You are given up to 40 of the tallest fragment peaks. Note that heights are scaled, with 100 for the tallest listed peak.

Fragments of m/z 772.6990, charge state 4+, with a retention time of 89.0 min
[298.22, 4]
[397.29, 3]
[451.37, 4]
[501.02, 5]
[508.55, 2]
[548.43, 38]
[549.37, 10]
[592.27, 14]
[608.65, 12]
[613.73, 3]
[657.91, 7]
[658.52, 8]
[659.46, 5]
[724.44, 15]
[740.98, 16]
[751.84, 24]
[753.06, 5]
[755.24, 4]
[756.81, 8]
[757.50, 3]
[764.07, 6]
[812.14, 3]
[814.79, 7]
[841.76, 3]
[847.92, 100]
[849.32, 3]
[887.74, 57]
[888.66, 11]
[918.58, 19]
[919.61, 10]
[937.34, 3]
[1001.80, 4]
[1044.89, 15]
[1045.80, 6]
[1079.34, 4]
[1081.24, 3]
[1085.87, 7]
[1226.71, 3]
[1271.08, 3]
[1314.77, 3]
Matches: {"(tmtpro)-LLQMQPAEVPDK(tmtpro)EPQQVPK(tmtpro)": "90%"}
PTMs: a TMTpro tag on the N-terminus, a TMTpro tag on K12 and a TMTpro tag on K19 | Backbone bonds with an ion: 8 of 18 | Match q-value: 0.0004 | Protein match: Sorting nexin 19 (Snx19, D3ZXB9) | Residues: 779-797 | Organism: Rattus norvegicus | Precursor neutral mass: 3086.767 Da | Order taken from the database: L1-Q5, P6-A7, P10-D11, K12-E13, P14-V17
Ions assigned:
y1	451.37
y2	548.43
y6 2+	501.02
y10 2+	887.74
y10 3+	592.27
y11 2+	937.34
y12 2+	1001.80
y14 2+	1085.87
y14 3+	724.44
b5	918.58
b8 2+	608.65
b9	1314.77
b9 2+	657.91
b11 2+	764.07
b13 2+	1044.89
y4-H2O	757.50
y2 isotope	549.37
b5 isotope	919.61

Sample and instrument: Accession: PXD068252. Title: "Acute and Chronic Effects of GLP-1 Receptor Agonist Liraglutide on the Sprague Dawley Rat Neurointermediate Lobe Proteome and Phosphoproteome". Biological source: Rattus norvegicus. Conditions of this sample: material: neurointermediate lobe of pituitary; strain: Sprague Dawley; fraction: 10. Enzyme used for proteolysis: trypsin. Run on Orbitrap Fusion Lumos, fragmented with CID. Expect fragment mass errors of up to 0.5 m/z.